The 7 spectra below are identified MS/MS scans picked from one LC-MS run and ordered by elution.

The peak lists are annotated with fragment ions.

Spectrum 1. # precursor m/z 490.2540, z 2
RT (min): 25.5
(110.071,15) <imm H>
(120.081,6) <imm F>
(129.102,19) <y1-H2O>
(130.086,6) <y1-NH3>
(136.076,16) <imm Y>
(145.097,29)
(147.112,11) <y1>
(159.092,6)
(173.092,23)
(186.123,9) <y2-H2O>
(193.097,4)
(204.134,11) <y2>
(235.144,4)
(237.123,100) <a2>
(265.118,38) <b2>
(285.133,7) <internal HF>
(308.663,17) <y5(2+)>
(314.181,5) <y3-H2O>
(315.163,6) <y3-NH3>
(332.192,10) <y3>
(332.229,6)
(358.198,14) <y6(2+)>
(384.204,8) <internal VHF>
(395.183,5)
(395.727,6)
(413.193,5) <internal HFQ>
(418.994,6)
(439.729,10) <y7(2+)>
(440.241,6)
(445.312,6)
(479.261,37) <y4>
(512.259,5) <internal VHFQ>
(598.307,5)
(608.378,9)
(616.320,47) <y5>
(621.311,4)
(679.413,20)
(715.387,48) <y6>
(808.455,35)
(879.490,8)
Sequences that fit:
#1 TYVHFQGK - 99%

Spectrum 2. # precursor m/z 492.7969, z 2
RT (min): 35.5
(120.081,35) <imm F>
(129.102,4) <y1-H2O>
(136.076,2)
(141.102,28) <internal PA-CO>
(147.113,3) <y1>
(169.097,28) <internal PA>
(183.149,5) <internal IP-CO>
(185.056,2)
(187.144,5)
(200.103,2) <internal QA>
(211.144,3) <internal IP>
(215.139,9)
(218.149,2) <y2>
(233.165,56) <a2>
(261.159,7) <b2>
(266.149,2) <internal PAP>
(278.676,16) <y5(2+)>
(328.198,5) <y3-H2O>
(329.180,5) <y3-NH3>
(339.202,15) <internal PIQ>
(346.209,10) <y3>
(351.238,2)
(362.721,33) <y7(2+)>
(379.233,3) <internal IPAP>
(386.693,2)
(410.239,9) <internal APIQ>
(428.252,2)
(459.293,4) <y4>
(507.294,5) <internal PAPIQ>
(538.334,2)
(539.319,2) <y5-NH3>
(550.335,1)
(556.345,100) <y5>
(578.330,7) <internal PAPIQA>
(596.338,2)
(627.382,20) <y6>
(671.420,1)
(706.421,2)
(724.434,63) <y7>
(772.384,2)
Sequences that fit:
#1 FIPAPIQAK - 99%

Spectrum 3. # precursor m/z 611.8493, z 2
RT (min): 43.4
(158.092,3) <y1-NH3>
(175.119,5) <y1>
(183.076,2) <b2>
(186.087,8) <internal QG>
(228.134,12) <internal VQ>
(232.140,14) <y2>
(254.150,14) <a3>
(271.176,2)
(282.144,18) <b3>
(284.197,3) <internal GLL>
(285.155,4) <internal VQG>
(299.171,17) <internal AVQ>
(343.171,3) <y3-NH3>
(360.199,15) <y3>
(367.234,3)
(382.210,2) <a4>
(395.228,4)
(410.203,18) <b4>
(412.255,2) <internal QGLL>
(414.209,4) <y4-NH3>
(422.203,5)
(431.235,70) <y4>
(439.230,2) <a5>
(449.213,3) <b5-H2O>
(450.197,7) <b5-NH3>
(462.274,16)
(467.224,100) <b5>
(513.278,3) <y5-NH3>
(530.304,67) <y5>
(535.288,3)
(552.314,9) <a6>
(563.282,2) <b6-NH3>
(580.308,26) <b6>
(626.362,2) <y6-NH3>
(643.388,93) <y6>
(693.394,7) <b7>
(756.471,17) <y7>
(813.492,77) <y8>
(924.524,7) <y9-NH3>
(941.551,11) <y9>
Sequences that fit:
#1 [Gln->pyro-Glu]-QAVQGLLVAQGR - 99%

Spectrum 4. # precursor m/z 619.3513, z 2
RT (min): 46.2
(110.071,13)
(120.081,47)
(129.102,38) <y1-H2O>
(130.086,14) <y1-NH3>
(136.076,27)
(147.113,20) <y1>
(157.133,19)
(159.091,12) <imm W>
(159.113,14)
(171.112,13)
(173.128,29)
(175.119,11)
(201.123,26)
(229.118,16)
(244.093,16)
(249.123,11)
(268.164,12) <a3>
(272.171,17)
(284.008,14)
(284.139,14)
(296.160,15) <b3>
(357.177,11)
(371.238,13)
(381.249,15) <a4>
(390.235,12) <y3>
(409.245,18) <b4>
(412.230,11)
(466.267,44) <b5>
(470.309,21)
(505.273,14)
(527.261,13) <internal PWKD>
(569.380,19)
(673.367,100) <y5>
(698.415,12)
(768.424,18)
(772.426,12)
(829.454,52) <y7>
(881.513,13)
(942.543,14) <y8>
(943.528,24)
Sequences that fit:
#1 [Gln->pyro-Glu]-QAILGVPWKDK - 99%

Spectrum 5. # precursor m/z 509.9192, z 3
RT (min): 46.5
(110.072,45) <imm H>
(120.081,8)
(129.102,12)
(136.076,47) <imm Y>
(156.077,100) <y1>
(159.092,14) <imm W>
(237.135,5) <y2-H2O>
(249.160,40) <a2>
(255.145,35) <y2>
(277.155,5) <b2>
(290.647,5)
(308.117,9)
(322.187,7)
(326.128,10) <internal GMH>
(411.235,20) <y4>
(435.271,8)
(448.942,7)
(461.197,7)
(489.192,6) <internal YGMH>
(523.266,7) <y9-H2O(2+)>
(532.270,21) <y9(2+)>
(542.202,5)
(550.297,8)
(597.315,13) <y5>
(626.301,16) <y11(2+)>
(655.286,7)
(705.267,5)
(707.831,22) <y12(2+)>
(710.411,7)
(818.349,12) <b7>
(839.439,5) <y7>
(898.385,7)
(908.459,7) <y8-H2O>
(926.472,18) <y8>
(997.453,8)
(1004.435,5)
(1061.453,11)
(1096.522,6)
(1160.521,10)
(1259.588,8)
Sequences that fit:
#1 IYGMHSELWGVVH - 99%

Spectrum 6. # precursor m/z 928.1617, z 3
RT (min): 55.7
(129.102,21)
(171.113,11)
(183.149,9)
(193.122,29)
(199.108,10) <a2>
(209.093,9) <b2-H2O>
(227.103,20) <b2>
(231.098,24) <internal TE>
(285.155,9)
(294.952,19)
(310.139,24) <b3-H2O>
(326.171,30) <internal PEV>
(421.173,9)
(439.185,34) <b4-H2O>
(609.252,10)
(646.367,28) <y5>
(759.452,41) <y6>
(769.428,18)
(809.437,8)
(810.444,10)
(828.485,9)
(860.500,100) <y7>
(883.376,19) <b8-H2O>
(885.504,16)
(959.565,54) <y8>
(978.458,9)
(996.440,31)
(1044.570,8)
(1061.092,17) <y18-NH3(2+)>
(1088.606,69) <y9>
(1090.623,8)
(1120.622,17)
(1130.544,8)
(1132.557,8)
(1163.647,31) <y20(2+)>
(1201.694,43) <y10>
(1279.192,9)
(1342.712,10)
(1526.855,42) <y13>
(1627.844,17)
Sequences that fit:
#1 EPTESTQQLNKPEVLEVTLNRPFL - 90%

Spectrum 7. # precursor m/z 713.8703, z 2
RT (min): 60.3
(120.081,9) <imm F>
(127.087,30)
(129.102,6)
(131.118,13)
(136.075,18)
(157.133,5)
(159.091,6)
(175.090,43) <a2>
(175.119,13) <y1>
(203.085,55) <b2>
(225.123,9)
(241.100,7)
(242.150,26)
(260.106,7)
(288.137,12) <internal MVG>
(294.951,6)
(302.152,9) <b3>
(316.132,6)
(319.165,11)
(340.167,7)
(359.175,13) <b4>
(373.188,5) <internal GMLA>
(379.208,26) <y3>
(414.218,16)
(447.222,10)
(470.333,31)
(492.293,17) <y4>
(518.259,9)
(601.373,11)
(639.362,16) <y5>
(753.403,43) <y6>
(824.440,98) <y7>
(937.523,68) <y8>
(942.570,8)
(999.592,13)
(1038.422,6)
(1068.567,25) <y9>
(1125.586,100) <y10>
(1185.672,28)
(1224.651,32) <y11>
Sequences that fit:
#1 AMVGMLANFLGFR - 99%

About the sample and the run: Biological source: Homo sapiens. Fragmentation by HCD.